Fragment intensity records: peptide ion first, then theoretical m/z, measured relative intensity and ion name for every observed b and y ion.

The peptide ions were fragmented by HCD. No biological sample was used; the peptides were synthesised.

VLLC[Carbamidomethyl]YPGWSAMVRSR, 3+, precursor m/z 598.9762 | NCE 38
BEGIN PEAKS
175.1190 → 140 "y1"
213.1598 → 390 "b2"
262.1510 → 50 "y2"
326.2438 → 40 "b3"
360.2027 → 10 "y6^2+"
403.7187 → 30 "y7^2+"
418.2521 → 20 "y3"
496.7584 → 50 "y8^2+"
517.3205 → 10 "y4"
525.2691 → 90 "y9^2+"
573.7955 → 999 "y10^2+"
648.3610 → 20 "y5"
655.3271 → 360 "y11^2+"
735.3425 → 490 "y12^2+"
746.3906 → 50 "b6"
791.8845 → 480 "y13^2+"
806.4301 → 70 "y7"
848.4265 → 50 "y14^2+"
989.4913 → 20 "b8"
992.5095 → 20 "y8"
1049.5309 → 50 "y9"
1146.5836 → 100 "y10"
END PEAKS

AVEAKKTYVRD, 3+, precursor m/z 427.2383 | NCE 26
BEGIN PEAKS
171.1128 → 140 "b2"
300.1554 → 20 "b3"
389.2143 → 40 "y3"
391.2138 → 20 "y6^2+"
455.2613 → 80 "y7^2+"
490.7798 → 200 "y8^2+"
552.2776 → 80 "y4"
555.3011 → 999 "y9^2+"
604.8353 → 190 "y10^2+"
627.3824 → 10 "b6"
653.3253 → 160 "y5"
781.4203 → 120 "y6"
END PEAKS

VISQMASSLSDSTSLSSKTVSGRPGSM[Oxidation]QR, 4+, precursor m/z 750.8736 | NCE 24
BEGIN PEAKS
175.1190 → 105 "y1"
213.1598 → 631 "b2"
300.1918 → 105 "b3"
428.2504 → 53 "b4"
559.2908 → 158 "b5"
630.3279 → 53 "b6"
666.3287 → 105 "y19^3+"
695.3394 → 210 "y20^3+"
717.3600 → 53 "b7"
733.0341 → 158 "y21^3+"
747.3781 → 315 "y14^2+"
762.0448 → 315 "y22^3+"
791.0554 → 631 "y23^3+"
814.7345 → 683 "y24^3+"
847.4203 → 158 "y7"
858.4147 → 683 "y25^3+"
901.1008 → 158 "y26^3+"
930.1115 → 999 "y27^3+"
941.4760 → 105 "y18^2+"
998.9894 → 105 "y19^2+"
1042.5055 → 368 "y20^2+"
1099.0475 → 105 "y21^2+"
1142.5635 → 158 "y22^2+"
1186.0796 → 210 "y23^2+"
1221.5981 → 105 "y24^2+"
1287.1183 → 53 "y25^2+"
END PEAKS

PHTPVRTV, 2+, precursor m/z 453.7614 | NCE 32
BEGIN PEAKS
110.0706 → 220 "imm. H"
118.0863 → 100 "y1"
235.1190 → 999 "b2"
286.1818 → 40 "y5^2+"
336.1666 → 40 "b3"
375.2350 → 20 "y3"
395.2219 → 50 "b7^2+"
405.2350 → 120 "y7^2+"
474.3035 → 30 "y4"
571.3562 → 729 "y5"
672.4039 → 699 "y6"
809.4628 → 90 "y7"
END PEAKS

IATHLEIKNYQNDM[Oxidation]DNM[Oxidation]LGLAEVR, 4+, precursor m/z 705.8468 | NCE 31
BEGIN PEAKS
175.1190 → 110 "y1"
185.1284 → 60 "b2"
274.1874 → 220 "y2"
286.1761 → 10 "b3"
294.1792 → 10 "y5^2+"
379.2320 → 10 "y7^2+"
403.2299 → 90 "y3"
423.2350 → 70 "b4"
474.2671 → 340 "y4"
510.7955 → 20 "b9^2+"
514.2633 → 10 "b13^3+"
536.3191 → 70 "b5"
587.3511 → 200 "y5"
592.3271 → 20 "b10^2+"
639.6318 → 10 "b16^3+"
644.3726 → 999 "y6"
656.3564 → 40 "b11^2+"
665.3617 → 120 "b6"
688.6436 → 150 "b17^3+"
713.3779 → 20 "b12^2+"
757.4567 → 290 "y7"
770.8914 → 60 "b13^2+"
778.4457 → 90 "b7"
844.4091 → 40 "b14^2+"
901.9225 → 60 "b15^2+"
904.4921 → 20 "y8"
958.9440 → 100 "b16^2+"
1020.5837 → 10 "b9"
1032.4617 → 30 "b17^2+"
1117.5144 → 20 "b19^2+"
1311.7056 → 20 "b11"
END PEAKS

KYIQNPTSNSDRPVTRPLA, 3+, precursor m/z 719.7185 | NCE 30
BEGIN PEAKS
292.1656 → 161 "b2"
300.1918 → 57 "y3"
405.2496 → 149 "b3"
455.2851 → 241 "y8^2+"
456.2929 → 23 "y4"
533.3082 → 46 "b4"
556.3146 → 11 "y10^2+"
557.3406 → 23 "y5"
613.3360 → 34 "y11^2+"
647.3511 → 57 "b5"
656.8521 → 34 "y12^2+"
702.8469 → 34 "b12^2+"
707.3759 → 57 "y13^2+"
753.4617 → 115 "y7"
755.9023 → 999 "y14^2+"
812.9237 → 586 "y15^2+"
876.9530 → 609 "y16^2+"
909.5629 → 46 "y8"
933.4951 → 666 "y17^2+"
1015.0267 → 448 "y18^2+"
END PEAKS

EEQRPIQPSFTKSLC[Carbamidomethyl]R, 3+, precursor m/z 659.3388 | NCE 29
BEGIN PEAKS
175.1190 → 125 "y1"
332.1840 → 62 "y5^2+"
382.7078 → 187 "y6^2+"
441.2274 → 312 "b7^2+"
448.2337 → 125 "y3"
456.2420 → 187 "y7^2+"
499.7580 → 62 "y8^2+"
533.2698 → 62 "b9^2+"
535.2657 → 812 "y4"
543.2521 → 187 "b4"
548.2844 → 937 "y9^2+"
663.3607 → 562 "y5"
717.3821 → 125 "y12^2+"
753.3890 → 437 "b6"
764.4083 → 687 "y6"
859.4620 → 125 "y14^2+"
881.4476 → 937 "b7"
911.4767 → 437 "y7"
998.5088 → 187 "y8"
1065.5323 → 125 "b9"
1095.5615 → 999 "y9"
1212.6007 → 125 "b10"
1313.6484 → 62 "b11"
END PEAKS

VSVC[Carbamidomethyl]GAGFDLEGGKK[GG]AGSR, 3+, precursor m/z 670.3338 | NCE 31
BEGIN PEAKS
175.1190 → 20 "y1"
187.1077 → 160 "b2"
319.1725 → 20 "y3"
390.2096 → 50 "y4"
437.7463 → 20 "y8^2+"
446.2068 → 30 "b4"
502.2676 → 30 "y9^2+"
558.8096 → 70 "y10^2+"
616.3231 → 60 "y11^2+"
632.3475 → 40 "y5"
689.8573 → 70 "y12^2+"
718.3680 → 350 "y13^2+"
753.8866 → 160 "y14^2+"
782.3973 → 789 "y15^2+"
817.4639 → 30 "y7"
862.4127 → 999 "y16^2+"
874.4854 → 180 "y8"
911.9468 → 210 "y17^2+"
955.4629 → 180 "y18^2+"
1003.5280 → 120 "y9"
1116.6119 → 40 "y10"
1231.6389 → 60 "y11"
1435.7288 → 30 "y13"
END PEAKS

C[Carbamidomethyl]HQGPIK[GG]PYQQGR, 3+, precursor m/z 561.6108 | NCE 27
BEGIN PEAKS
175.1190 → 20 "y1"
232.1404 → 20 "y2"
290.6185 → 10 "b5^2+"
298.0968 → 50 "b2"
360.1990 → 30 "y3"
374.6905 → 250 "y6^2+"
426.1554 → 50 "b3"
468.2294 → 240 "b7^2+"
483.1769 → 60 "b4"
488.2576 → 80 "y4"
495.7594 → 100 "y7^2+"
516.7558 → 20 "b8^2+"
598.2875 → 20 "b9^2+"
651.3209 → 80 "y5"
693.3137 → 250 "b6"
748.3737 → 999 "y6"
935.4516 → 130 "b7"
990.5115 → 30 "y7"
END PEAKS

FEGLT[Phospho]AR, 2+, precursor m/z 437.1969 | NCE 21
BEGIN PEAKS
175.1190 → 30 "y1"
246.1561 → 100 "y2"
277.1183 → 539 "b2"
334.1397 → 60 "b3"
363.6628 → 20 "y6^2+"
427.1701 → 30 "y3"
540.2542 → 20 "y4"
597.2756 → 999 "y5"
726.3182 → 120 "y6"
END PEAKS

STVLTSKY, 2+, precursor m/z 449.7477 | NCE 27
BEGIN PEAKS
182.0812 → 140 "y1"
189.0870 → 529 "b2"
288.1554 → 190 "b3"
306.1736 → 20 "y5^2+"
310.1761 → 200 "y2"
355.7078 → 50 "y6^2+"
397.2082 → 240 "y3"
401.2395 → 70 "b4"
406.2316 → 10 "y7^2+"
498.2558 → 789 "y4"
502.2871 → 30 "b5"
611.3399 → 999 "y5"
710.4083 → 679 "y6"
811.4560 → 30 "y7"
END PEAKS

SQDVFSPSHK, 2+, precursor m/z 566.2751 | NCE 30
BEGIN PEAKS
147.1128 → 80 "y1"
216.0979 → 509 "b2"
284.1717 → 90 "y2"
331.1248 → 649 "b3"
371.2037 → 40 "y3"
401.2163 → 10 "y7^2+"
430.1932 → 90 "b4"
458.7298 → 10 "y8^2+"
468.2565 → 410 "y4"
555.2885 → 370 "y5"
702.3569 → 809 "y6"
801.4254 → 290 "y7"
916.4523 → 999 "y8"
END PEAKS